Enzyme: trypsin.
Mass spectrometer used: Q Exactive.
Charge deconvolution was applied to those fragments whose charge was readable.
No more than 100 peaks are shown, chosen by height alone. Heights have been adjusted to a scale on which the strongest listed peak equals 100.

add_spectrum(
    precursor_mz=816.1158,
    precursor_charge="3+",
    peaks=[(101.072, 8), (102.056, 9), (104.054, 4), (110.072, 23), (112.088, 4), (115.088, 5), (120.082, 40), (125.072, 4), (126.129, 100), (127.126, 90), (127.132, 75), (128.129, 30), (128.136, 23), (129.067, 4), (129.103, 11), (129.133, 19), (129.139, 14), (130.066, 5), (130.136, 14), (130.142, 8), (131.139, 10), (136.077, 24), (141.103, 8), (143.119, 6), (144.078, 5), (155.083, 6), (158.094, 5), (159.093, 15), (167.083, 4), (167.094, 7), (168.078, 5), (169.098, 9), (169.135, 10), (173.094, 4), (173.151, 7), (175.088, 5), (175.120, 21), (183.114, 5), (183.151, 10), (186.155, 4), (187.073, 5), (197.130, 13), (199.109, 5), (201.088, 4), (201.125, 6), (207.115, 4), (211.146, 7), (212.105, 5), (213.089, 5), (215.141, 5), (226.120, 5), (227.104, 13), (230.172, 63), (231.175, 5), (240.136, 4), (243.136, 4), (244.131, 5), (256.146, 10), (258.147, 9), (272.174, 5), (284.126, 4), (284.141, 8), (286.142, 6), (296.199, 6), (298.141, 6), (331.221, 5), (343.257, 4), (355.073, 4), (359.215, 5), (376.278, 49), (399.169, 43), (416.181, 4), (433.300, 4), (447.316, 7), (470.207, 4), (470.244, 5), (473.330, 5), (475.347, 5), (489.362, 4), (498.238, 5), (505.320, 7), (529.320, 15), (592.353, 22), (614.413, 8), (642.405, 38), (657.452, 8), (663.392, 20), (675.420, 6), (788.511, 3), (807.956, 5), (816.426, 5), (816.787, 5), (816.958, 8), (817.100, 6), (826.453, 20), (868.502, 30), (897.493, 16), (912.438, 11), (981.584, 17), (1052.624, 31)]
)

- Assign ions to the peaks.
  y1 +K[TMT6plex] 376.278
y2 +E 505.320
y3 +S 592.353
y4 +A 663.392
y5 +Y 826.453
y6 +A 897.493
b1 +[TMT6plex]-E 359.215
b3 +LG 529.320
b4 +L 642.405
b6 +PE 868.502
b7 +L 981.584
b8 +A 1052.624
a1 331.221
a4 614.413
int. DVA 286.142
int. PWD 399.169
int. APWD 470.207
int. PWDV 498.238
imm E 102.056
imm Y 136.077
imm W 159.093
tag ion 230.172
reporter 126.129
reporter 127.126
reporter 127.132
reporter 128.129
reporter 128.136
reporter 129.133
reporter 129.139
reporter 130.136
reporter 130.142
reporter 131.139
tag ion isotope 231.175

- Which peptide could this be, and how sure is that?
  [TMT6plex]-ELGLPELAPWDVAYASEK[TMT6plex], near certain